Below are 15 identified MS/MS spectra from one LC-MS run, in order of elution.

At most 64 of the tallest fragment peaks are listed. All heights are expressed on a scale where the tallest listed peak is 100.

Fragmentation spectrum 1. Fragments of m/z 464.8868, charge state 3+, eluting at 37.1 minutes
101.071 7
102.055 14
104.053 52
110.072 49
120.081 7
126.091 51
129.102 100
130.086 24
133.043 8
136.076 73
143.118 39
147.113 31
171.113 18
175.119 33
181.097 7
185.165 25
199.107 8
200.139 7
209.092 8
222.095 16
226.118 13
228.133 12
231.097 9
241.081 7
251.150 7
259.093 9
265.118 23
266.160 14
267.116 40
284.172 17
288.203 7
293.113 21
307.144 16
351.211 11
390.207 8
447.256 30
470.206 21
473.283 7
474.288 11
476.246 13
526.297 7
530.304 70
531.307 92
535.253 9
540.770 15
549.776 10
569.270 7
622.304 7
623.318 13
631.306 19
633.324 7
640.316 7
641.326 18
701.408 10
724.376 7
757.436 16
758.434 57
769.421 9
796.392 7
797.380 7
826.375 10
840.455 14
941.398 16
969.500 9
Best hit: MYEEAKDELHK
P(correct): 0.99
Measured neutral mass: 1391.639 Da
Identified fragments: {"y1": 147.113, "y2": 284.172, "y4": 526.297, "y5": 641.326, "y6": 769.421, "y7": 840.455, "y8": 969.500, "y9^2": 549.776, "y10^2": 631.306, "y1-H2O": 129.102, "y1-NH3": 130.086, "y2-H2O": 266.160, "y5-H2O": 623.318, "y8-H2O^2": 476.246, "y9-H2O^2": 540.770, "y10-H2O^2": 622.304, "a2": 267.116, "E immonium": 102.055, "M immonium": 104.053, "H immonium": 110.072, "Y immonium": 136.076}

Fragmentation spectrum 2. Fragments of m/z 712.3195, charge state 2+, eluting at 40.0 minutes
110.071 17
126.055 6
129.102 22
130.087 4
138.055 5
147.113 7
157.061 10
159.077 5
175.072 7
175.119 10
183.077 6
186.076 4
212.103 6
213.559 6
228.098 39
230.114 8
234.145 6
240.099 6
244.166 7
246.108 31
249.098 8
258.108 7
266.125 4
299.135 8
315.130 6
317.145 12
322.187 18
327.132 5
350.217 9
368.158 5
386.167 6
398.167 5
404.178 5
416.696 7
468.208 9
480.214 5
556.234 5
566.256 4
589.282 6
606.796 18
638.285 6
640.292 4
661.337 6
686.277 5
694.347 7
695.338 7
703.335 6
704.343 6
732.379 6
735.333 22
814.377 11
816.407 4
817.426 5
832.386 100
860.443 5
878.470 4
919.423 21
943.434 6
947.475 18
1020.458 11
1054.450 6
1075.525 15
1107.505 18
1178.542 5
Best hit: SSAASTSPPGTDMSK
P(correct): 0.99
Measured neutral mass: 1422.624 Da
Identified fragments: {"y1": 147.113, "y2": 234.145, "y4": 480.214, "y6": 638.285, "y7": 735.333, "y8": 832.386, "y8^2": 416.696, "y9": 919.423, "y10": 1020.458, "y11": 1107.505, "y12": 1178.542, "b2": 175.072, "b3": 246.108, "b4": 317.145, "b5": 404.178, "y1-H2O": 129.102, "y1-NH3": 130.087, "y8-H2O": 814.377, "b2-H2O": 157.061, "b3-H2O": 228.098, "b4-H2O": 299.135, "b5-H2O": 386.167, "int SA": 159.077, "int SAA-H2O": 212.103, "int SAA": 230.114, "int PPGTD": 468.208}

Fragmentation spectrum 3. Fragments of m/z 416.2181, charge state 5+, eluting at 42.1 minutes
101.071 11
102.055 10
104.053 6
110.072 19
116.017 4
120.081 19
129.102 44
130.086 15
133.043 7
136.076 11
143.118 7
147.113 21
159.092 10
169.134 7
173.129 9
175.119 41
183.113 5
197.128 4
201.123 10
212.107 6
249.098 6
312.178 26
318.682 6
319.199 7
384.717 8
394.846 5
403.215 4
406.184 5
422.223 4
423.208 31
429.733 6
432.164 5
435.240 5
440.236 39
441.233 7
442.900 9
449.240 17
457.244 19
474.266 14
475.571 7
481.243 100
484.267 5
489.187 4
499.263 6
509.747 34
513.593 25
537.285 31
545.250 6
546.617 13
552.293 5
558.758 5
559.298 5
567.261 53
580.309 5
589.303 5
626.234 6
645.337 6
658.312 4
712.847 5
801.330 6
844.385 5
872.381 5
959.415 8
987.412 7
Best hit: IRRPNMELC(cam)RDPVQHR
P(correct): 0.99
Measured neutral mass: 2076.054 Da
Identified fragments: {"y1": 175.119, "y2": 312.178, "y3": 440.236, "y5^2": 318.682, "b5^2": 319.199, "b6^2": 384.717, "b7^2": 449.240, "b10^3": 442.900, "b11^3": 481.243, "b12^3": 513.593, "b13^3": 546.617, "b14^3": 589.303, "y3-H2O": 422.223, "y3-NH3": 423.208, "y3-NH3^2": 212.107, "b11-NH3^2": 712.847, "int PV-CO": 169.134, "int PV": 197.128, "int C(cam)RD": 432.164, "int LC(cam)RD": 545.250, "Q immonium": 101.071, "E immonium": 102.055, "M immonium": 104.053, "H immonium": 110.072, "C(cam) immonium": 133.043}

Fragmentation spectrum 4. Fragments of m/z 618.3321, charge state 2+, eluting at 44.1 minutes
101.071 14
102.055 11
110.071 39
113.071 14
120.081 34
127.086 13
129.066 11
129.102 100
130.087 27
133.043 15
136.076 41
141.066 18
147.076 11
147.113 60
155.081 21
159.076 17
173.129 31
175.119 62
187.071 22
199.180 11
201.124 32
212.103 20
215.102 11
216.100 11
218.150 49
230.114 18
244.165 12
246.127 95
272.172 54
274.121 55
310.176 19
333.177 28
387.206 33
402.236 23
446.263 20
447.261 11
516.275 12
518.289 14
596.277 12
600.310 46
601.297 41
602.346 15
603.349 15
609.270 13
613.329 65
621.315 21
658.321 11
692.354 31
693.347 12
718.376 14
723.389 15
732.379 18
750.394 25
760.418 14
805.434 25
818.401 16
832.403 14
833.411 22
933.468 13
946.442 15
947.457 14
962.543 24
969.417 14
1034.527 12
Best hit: C(cam)ILVHPNPSAK
P(correct): 0.99
Measured neutral mass: 1234.650 Da
Identified fragments: {"y1": 147.113, "y2": 218.150, "y4": 402.236, "y5": 516.275, "y6": 613.329, "y7": 750.394, "y9": 962.543, "b2": 274.121, "b3": 387.206, "y1-H2O": 129.102, "y1-NH3": 130.087, "y2-NH3": 201.124, "y7-H2O": 732.379, "a1": 133.043, "a2": 246.127, "H immonium": 110.071}
Another precursor seems to contribute: ADTNDDGVIDAK [z=2] - b2 187.071, y3 333.177, y4 446.263, y8 832.403, y9 946.442

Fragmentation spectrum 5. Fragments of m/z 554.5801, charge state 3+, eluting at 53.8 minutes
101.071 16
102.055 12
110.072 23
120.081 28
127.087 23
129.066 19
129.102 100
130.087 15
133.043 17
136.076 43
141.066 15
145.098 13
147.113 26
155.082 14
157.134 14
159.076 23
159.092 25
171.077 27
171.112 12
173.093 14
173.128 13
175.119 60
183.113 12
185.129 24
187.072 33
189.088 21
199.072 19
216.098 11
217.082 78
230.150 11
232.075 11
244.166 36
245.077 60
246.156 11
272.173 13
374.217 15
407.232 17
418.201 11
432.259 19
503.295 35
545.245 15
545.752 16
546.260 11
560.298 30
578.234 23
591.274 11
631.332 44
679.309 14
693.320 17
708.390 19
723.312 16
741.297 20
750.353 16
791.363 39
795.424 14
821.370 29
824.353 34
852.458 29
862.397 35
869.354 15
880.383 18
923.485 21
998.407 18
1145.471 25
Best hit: TDATKFEQYC(cam)NER
P(correct): 0.99
Measured neutral mass: 1660.718 Da
Identified fragments: {"y1": 175.119, "y3": 418.201, "y4": 578.234, "y5": 741.297, "y6": 869.354, "y7": 998.407, "y8": 1145.471, "b2": 217.082, "b2-H2O": 199.072, "a2": 189.088, "Q immonium": 101.071, "E immonium": 102.055, "F immonium": 120.081, "C(cam) immonium": 133.043, "Y immonium": 136.076}

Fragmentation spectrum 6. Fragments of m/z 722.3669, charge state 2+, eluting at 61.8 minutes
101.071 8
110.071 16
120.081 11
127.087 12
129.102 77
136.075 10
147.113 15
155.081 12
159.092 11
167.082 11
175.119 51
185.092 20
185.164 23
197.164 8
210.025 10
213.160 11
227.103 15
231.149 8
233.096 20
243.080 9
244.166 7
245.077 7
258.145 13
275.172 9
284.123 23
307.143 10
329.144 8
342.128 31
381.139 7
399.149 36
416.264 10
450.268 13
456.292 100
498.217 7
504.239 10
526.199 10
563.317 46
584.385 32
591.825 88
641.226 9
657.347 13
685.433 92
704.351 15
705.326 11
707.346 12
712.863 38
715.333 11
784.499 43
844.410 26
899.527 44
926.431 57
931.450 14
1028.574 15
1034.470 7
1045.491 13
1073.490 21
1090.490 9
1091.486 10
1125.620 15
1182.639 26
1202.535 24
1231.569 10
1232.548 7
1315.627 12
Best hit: KIEFPNPNEEAR
P(correct): 0.90
Measured neutral mass: 1442.719 Da
Identified fragments: {"y1": 175.119, "y4": 504.239, "y6": 715.333, "y8": 926.431, "y9": 1073.490, "y10": 1202.535, "y11": 1315.627, "F immonium": 120.081}

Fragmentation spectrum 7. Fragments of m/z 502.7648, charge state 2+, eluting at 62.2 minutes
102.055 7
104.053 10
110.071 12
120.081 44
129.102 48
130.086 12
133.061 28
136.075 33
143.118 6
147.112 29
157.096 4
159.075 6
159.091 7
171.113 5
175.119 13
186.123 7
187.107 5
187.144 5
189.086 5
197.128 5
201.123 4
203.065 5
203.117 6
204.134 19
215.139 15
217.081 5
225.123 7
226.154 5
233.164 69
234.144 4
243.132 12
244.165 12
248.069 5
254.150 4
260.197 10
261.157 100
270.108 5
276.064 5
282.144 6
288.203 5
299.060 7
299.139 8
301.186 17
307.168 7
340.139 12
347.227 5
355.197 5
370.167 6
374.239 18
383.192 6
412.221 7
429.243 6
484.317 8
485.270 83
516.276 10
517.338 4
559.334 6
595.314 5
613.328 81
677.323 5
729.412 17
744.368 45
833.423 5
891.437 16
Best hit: IFMPSQGPK
P(correct): 0.99
Measured neutral mass: 1003.515 Da
Identified fragments: {"y1": 147.112, "y2": 244.165, "y3": 301.186, "y4": 429.243, "y5": 516.276, "y6": 613.328, "y6^2": 307.168, "y7": 744.368, "y8": 891.437, "b2": 261.157, "y1-H2O": 129.102, "y1-NH3": 130.086, "y2-H2O": 226.154, "y4-NH3": 412.221, "y6-H2O": 595.314, "a2": 233.164, "M immonium": 104.053, "F immonium": 120.081}

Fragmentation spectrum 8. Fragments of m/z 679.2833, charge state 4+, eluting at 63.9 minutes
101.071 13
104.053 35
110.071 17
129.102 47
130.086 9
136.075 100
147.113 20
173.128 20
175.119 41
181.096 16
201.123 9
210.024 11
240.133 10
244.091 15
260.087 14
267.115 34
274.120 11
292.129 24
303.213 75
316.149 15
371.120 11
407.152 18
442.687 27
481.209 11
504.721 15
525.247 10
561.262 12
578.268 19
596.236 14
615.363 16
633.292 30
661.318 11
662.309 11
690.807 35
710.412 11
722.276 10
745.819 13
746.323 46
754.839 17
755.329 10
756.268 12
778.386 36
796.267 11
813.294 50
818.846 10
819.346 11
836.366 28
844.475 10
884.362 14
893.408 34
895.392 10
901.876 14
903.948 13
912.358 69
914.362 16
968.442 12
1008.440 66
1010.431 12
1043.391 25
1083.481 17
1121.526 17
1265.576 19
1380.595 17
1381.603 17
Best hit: SQHQDC(cam)GVMYQDGSIDDVTC(cam)DKR
P(correct): 0.99
Measured neutral mass: 2713.104 Da
Identified fragments: {"y1": 175.119, "y2": 303.213, "y4": 578.268, "y6": 778.386, "y7": 893.408, "y8": 1008.440, "y8^2": 504.721, "y9": 1121.526, "y9^2": 561.262, "y11": 1265.576, "y11^2": 633.292, "y12": 1380.595, "y12^2": 690.807, "y13^2": 754.839, "y14^2": 836.366, "y15^2": 901.876, "b4": 481.209, "b5": 596.236, "b6": 756.268, "b7": 813.294, "b7^2": 407.152, "b8": 912.358, "b9": 1043.391, "y5-H2O": 661.318, "y13-H2O^2": 745.819, "y13-NH3^2": 746.323, "b7-NH3": 796.267, "a8": 884.362, "int SI-CO": 173.128, "int SI": 201.123, "int QD": 244.091, "int DGS": 260.087, "int YQ": 292.129, "int SID": 316.149, "Q immonium": 101.071, "M immonium": 104.053, "H immonium": 110.071, "Y immonium": 136.075, "y12 isotope": 1381.603}

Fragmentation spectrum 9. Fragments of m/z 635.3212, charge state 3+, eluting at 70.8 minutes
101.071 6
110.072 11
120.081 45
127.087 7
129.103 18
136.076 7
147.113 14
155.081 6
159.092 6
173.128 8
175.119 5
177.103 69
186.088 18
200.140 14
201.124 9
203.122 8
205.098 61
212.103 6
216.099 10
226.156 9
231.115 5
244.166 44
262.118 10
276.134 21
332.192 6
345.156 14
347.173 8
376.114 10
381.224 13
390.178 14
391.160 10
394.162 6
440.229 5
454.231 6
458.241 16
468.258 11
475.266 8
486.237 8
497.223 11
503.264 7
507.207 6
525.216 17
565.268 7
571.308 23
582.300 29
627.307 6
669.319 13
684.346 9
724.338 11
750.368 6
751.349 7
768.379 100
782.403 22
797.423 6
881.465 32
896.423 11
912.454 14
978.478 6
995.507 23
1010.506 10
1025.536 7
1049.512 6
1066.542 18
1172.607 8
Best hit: LSTSQSQFIDLSQHGQK
P(correct): 0.90
Measured neutral mass: 1902.942 Da
Identified fragments: {"y1": 147.113, "y3": 332.192, "y6": 684.346, "y7": 797.423, "y8": 912.454, "y9": 1025.536, "y10": 1172.607, "b2": 201.124, "y1-H2O": 129.103, "a2": 173.128, "Q immonium": 101.071, "H immonium": 110.072, "F immonium": 120.081}
Another precursor seems to contribute: GFANIWNSHPK [z=2] - b2 205.098, y2 244.166, b3 276.134, y3 381.224, b4 390.178, y4 468.258, b5 503.264, y5 582.300, y6 768.379, y7 881.465, y8 995.507, y9 1066.542

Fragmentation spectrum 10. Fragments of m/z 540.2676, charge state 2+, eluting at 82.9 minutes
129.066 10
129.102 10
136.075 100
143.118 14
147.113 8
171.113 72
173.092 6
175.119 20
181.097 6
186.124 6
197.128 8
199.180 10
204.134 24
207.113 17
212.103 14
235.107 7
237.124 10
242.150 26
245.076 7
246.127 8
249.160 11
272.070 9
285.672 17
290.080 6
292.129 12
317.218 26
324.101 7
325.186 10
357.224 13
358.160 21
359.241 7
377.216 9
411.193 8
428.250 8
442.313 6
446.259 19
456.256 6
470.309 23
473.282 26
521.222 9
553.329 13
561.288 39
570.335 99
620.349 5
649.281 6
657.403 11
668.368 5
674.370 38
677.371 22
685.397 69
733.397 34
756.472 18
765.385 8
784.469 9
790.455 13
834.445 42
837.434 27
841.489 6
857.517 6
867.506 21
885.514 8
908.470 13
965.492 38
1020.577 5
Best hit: EC(cam)LGFALNR
P(correct): 0.90
Measured neutral mass: 1078.521 Da
Identified fragments: {"y1": 175.119, "y4": 473.282, "y5": 620.349, "y6": 677.371, "y7": 790.455, "b2": 290.080, "y4-NH3": 456.256, "b2-H2O": 272.070}
Another precursor seems to contribute: RSILTNVTYPNLAR [z=3] - b3 357.224, y3 359.241, b4 470.309, y5 570.335, b6 685.397, y6 733.397, b7 784.469, y7 834.445, b8 885.514

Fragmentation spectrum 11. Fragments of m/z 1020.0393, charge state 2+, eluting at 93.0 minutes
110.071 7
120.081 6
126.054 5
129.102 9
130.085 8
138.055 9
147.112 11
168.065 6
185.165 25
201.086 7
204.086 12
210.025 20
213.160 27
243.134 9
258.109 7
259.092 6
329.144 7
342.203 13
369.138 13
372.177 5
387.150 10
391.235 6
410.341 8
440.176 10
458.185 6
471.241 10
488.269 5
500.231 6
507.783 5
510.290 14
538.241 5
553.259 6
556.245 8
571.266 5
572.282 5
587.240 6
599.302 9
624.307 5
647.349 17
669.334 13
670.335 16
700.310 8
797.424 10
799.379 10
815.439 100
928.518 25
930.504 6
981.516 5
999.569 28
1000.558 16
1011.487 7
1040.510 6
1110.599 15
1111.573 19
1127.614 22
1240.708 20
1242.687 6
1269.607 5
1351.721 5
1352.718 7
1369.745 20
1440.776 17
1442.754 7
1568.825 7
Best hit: EIDIGAAEEVGIKTKSHNK
P(correct): 0.90
Measured neutral mass: 2038.064 Da
Identified fragments: {"y1": 147.112, "y11": 1240.708, "y12": 1369.745, "y13": 1440.776, "y15": 1568.825, "b2": 243.134, "b4": 471.241, "b6": 599.302, "b7": 670.335, "b8": 799.379, "y1-H2O": 129.102, "y1-NH3": 130.085, "y12-H2O": 1351.721, "y12-NH3": 1352.718, "int GAAE": 329.144, "int IDI": 342.203, "H immonium": 110.071}

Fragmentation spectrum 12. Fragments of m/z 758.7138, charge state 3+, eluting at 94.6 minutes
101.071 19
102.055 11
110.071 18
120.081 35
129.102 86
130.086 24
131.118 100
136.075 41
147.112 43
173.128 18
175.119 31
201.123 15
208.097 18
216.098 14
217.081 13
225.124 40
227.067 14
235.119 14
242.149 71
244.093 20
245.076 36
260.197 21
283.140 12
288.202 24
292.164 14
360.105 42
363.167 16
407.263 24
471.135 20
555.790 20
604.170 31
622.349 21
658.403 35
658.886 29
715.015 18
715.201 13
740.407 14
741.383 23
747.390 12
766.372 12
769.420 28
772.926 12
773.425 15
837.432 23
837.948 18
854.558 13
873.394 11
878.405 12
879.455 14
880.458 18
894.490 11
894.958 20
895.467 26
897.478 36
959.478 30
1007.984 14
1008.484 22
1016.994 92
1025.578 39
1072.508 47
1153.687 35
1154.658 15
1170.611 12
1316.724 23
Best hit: LQDEDEDLYKKQFSQFIK
P(correct): 0.99
Measured neutral mass: 2273.120 Da
Identified fragments: {"y1": 147.112, "y2": 260.197, "y3": 407.263, "y5": 622.349, "y6": 769.420, "y7": 897.478, "y8": 1025.578, "y10": 1316.724, "y12^2": 772.926, "y13^2": 837.432, "y14^2": 894.958, "y15^2": 959.478, "y16^2": 1016.994, "b2": 242.149, "b16^2": 1007.984, "y1-H2O": 129.102, "y1-NH3": 130.086, "y7-H2O": 879.455, "y7-NH3": 880.458, "y16-NH3^2": 1008.484, "y17-NH3^2": 1072.508, "b2-NH3": 225.124, "int SQ": 216.098, "int DE-CO": 217.081, "int DE-H2O": 227.067, "int QD": 244.093, "int DE": 245.076, "int YK": 292.164, "int DED": 360.105, "int QFS": 363.167, "Q immonium": 101.071, "E immonium": 102.055, "F immonium": 120.081, "Y immonium": 136.075, "y12^2 isotope": 773.425, "y14^2 isotope": 895.467}

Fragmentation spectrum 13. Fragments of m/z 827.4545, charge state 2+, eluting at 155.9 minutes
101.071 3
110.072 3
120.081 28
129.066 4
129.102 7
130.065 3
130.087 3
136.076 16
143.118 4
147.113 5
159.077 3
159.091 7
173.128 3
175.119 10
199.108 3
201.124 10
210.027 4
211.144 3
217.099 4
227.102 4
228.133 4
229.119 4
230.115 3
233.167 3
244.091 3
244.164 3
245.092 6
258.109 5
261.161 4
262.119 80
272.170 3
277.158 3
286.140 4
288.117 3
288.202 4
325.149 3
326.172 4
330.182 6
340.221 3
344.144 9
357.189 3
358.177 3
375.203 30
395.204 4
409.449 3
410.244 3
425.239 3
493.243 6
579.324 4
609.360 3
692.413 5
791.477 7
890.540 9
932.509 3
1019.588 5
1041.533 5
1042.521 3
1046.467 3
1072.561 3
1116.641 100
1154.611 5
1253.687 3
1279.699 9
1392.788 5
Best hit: FNLYPEVVLAIGYR
P(correct): 0.99
Measured neutral mass: 1652.894 Da
Identified fragments: {"y1": 175.119, "y3": 395.204, "y5": 579.324, "y6": 692.413, "y7": 791.477, "y8": 890.540, "y9": 1019.588, "y10": 1116.641, "y11": 1279.699, "y12": 1392.788, "b2": 262.119, "b3": 375.203, "b2-NH3": 245.092, "b3-H2O": 357.189, "b3-NH3": 358.177, "int PE-CO": 199.108, "int EV-CO": 201.124, "int PE": 227.102, "int NL": 228.133, "int EV": 229.119, "int PEV": 326.172, "int PEVV": 425.239, "int PEVVLA": 609.360, "F immonium": 120.081, "Y immonium": 136.076}

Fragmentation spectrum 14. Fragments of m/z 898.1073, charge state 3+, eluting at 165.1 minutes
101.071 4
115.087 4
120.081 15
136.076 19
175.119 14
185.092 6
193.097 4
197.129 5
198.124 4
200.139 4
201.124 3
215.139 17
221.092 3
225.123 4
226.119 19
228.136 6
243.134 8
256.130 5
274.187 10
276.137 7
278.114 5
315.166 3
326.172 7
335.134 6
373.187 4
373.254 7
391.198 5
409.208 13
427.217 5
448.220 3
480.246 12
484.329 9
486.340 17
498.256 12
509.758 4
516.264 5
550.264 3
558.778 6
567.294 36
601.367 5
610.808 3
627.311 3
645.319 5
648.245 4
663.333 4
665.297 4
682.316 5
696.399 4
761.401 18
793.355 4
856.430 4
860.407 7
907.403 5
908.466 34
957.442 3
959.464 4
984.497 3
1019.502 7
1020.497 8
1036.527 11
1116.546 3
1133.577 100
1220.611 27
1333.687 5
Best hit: ELTTAFQSFGYNLSPQFC(cam)DLVVR
P(correct): 0.99
Measured neutral mass: 2691.300 Da
Identified fragments: {"y1": 175.119, "y2": 274.187, "y3": 373.254, "y4": 486.340, "y5": 601.367, "y6": 761.401, "y7": 908.466, "y8": 1036.527, "y9": 1133.577, "y9^2": 567.294, "y10": 1220.611, "y10^2": 610.808, "y11": 1333.687, "b2": 243.134, "b5": 516.264, "b6": 663.333, "y8-NH3": 1019.502, "y8-H2O^2": 509.758, "y9-NH3": 1116.546, "y9-NH3^2": 558.778, "b2-H2O": 225.123, "b3-H2O": 326.172, "b4-H2O": 427.217, "b5-H2O": 498.256, "b6-H2O": 645.319, "b8-H2O": 860.407, "a2": 215.139, "int SP": 185.092, "int GY-CO": 193.097, "int PQ-CO": 198.124, "int NL-CO": 200.139, "int LS": 201.124, "int GY": 221.092, "int PQ": 226.119, "int NL": 228.136, "int FQ": 276.137, "int YN": 278.114, "int NLS": 315.166, "int GYN": 335.134, "int PQF": 373.187, "int YNL": 391.198, "int TAFQ": 448.220, "int PQFC(cam)D": 648.245, "Q immonium": 101.071, "F immonium": 120.081, "Y immonium": 136.076, "y8-NH3 isotope": 1020.497}

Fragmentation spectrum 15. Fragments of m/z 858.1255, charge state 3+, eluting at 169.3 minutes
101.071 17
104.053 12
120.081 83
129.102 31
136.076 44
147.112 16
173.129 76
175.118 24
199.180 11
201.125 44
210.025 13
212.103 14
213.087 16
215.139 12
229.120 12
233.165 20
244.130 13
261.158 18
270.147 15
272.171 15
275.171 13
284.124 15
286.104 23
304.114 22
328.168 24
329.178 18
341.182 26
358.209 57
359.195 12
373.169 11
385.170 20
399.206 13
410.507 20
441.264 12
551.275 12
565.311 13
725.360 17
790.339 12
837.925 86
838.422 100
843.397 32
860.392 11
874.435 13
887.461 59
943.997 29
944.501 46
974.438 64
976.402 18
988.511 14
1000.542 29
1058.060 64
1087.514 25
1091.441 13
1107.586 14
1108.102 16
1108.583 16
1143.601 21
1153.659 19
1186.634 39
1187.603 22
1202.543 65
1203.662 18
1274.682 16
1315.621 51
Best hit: TVSAVDLLVPEVGELFGGSLREER
P(correct): 0.90
Measured neutral mass: 2571.355 Da
Identified fragments: {"y1": 175.118, "y15^2": 837.925, "y16^2": 887.461, "y17^2": 943.997, "y18^2": 1000.542, "y19^2": 1058.060, "y20^2": 1107.586, "y22^2": 1186.634, "b2": 201.125, "b4": 359.195, "b3-H2O": 270.147, "b4-H2O": 341.182, "a2": 173.129, "int SAVD": 373.169, "F immonium": 120.081, "y15^2 isotope": 838.422, "y17^2 isotope": 944.501}

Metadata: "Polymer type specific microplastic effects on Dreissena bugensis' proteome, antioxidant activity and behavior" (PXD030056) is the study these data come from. Sampled organism(s): Dreissena rostriformis bugensis. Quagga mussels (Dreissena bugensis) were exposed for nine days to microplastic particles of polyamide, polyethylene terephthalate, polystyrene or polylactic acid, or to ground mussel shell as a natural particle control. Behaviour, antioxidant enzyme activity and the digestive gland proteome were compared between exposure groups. Digestive gland lysed in urea/thiourea/CHAPS buffer, sonicated, reduced, alkylated and trypsin-digested in solution; nano-LC on PepMap C18 (50 cm) with 170 min gradient; Q Exactive HF-X data-dependent acquisition, top 15. Sample conditions: material: digestive gland. The protease used was trypsin. Data acquired on Q Exactive HF-X.